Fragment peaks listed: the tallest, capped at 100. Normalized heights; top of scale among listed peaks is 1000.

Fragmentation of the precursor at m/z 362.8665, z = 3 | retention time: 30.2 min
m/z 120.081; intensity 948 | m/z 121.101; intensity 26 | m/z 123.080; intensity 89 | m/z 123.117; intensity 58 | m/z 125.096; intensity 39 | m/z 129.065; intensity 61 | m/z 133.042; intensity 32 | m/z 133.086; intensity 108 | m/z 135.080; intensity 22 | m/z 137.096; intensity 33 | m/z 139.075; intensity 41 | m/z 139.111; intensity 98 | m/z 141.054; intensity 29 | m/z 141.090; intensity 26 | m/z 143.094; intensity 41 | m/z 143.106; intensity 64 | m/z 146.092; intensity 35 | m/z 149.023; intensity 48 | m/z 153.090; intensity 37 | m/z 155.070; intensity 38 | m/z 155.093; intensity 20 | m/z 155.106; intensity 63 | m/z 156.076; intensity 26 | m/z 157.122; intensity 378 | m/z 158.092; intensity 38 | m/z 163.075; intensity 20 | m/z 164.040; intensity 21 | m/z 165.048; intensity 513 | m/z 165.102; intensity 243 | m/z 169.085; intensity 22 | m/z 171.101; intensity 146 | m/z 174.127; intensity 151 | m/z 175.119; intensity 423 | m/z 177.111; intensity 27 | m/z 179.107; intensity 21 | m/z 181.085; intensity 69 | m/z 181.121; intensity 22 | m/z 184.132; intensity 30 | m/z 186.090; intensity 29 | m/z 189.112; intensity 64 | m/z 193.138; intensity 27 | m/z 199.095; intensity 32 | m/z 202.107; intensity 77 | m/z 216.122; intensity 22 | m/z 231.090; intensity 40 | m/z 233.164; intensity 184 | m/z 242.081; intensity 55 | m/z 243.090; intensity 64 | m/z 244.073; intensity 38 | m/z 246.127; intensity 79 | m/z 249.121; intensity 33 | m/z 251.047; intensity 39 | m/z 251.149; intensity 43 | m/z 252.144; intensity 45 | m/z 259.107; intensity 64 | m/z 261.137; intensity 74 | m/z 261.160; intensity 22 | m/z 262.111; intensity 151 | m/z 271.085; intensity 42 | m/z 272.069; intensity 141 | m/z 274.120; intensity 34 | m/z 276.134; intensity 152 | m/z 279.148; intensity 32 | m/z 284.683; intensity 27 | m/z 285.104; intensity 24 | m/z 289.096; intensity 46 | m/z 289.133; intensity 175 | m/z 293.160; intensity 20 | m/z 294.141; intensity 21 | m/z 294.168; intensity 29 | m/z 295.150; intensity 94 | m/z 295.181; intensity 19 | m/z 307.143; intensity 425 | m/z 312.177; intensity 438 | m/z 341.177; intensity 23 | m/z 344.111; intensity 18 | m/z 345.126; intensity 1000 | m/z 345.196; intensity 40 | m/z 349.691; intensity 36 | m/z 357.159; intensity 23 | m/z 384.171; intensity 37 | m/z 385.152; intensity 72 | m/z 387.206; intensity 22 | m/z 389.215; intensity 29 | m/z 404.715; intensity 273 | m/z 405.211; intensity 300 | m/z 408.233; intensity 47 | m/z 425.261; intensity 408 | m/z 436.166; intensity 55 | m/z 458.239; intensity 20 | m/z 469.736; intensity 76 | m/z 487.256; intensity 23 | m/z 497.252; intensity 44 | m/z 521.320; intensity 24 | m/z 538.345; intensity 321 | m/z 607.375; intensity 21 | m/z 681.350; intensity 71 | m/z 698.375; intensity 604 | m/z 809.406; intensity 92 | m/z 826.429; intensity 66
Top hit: LFQC[+57.0215]LLHR
Match confidence: 99%
Mods: carbamidomethylation on C4 | Formula: C49H79N15O11S | Calculated mass: 1085.5804 Da | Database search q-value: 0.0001 | Species: Homo sapiens
Explained peaks: 120.08 [imm. F], 133.04 [imm. C(cam)], 158.09 [y1-NH3], 175.12 [y1], 233.16 [a2], 261.16 [b2], 294.17 [y2-H2O], 295.15 [y2-NH3], 312.18 [y2], 341.18 [y5-NH3++], 349.69 [y5++], 387.21 [C[+57.0215]LL internal], 389.22 [b3], 405.21 [y6-NH3++], 408.23 [y3-NH3], 425.26 [y3], 436.17 [FQC[+57.0215] internal], 487.26 [y7++], 521.32 [y4-NH3], 538.35 [y4], 681.35 [y5-NH3], 698.38 [y5], 809.41 [y6-NH3], 826.43 [y6]

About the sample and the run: Sample organism: Homo sapiens. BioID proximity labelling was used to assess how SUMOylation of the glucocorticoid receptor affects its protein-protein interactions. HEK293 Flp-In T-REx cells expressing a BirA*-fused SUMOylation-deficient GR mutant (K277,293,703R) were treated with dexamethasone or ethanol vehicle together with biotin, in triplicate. The proteins were cleaved with trypsin. Spectra were acquired by HCD fragmentation; the instrument was LTQ Orbitrap Elite.